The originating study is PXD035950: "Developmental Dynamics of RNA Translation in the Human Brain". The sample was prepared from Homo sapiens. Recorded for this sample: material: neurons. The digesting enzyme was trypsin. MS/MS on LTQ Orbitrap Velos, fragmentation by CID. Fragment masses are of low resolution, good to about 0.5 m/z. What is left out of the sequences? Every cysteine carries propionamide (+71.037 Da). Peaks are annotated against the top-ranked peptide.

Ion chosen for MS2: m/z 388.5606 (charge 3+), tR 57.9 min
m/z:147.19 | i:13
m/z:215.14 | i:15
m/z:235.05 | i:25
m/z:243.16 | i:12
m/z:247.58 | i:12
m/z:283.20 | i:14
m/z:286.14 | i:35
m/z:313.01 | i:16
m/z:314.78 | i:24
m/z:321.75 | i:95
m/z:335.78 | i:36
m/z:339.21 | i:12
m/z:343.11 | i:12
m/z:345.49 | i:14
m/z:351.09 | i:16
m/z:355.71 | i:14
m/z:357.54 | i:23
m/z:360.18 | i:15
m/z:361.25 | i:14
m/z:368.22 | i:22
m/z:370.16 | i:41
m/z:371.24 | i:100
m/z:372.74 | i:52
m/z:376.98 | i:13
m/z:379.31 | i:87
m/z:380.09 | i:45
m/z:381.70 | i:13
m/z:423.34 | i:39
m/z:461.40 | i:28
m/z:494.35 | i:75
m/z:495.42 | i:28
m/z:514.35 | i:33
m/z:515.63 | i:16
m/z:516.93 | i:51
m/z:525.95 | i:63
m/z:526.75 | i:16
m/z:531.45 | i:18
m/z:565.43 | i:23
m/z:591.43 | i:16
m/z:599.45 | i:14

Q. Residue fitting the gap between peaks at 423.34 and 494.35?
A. Here the gap is 71.01, a match for alanine (A) with its residue mass of 71.04.

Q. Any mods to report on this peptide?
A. No modification to report.

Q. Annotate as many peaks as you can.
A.
- y1 +K, 147.19
- y3 +YI, 423.34
- y4 +A, 494.35
- y5 +A, 565.43
- y5++, 283.20
- y8++ +KDI, 461.40
- y9++ +E, 525.95
- b2 +IE, 243.16
- b5 +KDI, 599.45
- b6++ +A, 335.78
- a2, 215.14
- b3 or b7++, 371.24
- y4 M+1, 495.42

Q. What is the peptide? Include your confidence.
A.
- IEKDIAAYIK - 99%

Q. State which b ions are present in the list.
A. b2, b5 and b6.

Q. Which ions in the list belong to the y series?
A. y1, y3, y4, y5, y8 and y9.

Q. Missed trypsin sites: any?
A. 1 left uncut: after K3.

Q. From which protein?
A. Dynein light chain 2, cytoplasmic (DYNLL2, Q96FJ2), residues 34 to 43.